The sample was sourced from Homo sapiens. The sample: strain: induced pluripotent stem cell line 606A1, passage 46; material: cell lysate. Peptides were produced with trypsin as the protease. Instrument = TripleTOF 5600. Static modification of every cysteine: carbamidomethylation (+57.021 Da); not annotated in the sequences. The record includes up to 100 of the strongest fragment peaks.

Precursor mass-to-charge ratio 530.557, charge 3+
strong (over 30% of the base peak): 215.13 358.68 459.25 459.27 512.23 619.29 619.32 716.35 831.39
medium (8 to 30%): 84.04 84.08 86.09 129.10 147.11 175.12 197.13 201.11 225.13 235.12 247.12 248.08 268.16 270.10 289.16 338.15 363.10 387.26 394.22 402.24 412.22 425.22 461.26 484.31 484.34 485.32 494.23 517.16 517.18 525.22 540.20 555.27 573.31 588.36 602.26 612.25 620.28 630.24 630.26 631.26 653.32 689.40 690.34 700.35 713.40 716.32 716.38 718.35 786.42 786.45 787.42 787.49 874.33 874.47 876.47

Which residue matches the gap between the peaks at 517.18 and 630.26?
Observed difference: 113.08. Matching residue: leucine or isoleucine (L/I). Residue mass: 113.08.

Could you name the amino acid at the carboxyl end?
R (arginine).

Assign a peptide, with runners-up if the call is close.
SCDPGLEDPCGLNR (0.99)

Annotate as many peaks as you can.
175.12	y1+
402.24	y3+
459.27	y4+
619.29	y5+
716.35	y6+
358.68	y6++
831.39	y7+
363.10	b3+
517.18	b5+
630.26	b6+
874.33	b8+
602.26	y5-NH3+
612.25	b6-H2O+

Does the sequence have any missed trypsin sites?
No missed sites.

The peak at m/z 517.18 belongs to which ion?
The peak at m/z 517.18 is assigned to b5+, which represents the first 5 residues (SCDPG), charge 1+.

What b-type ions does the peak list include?
b3, b5, b6 and b8.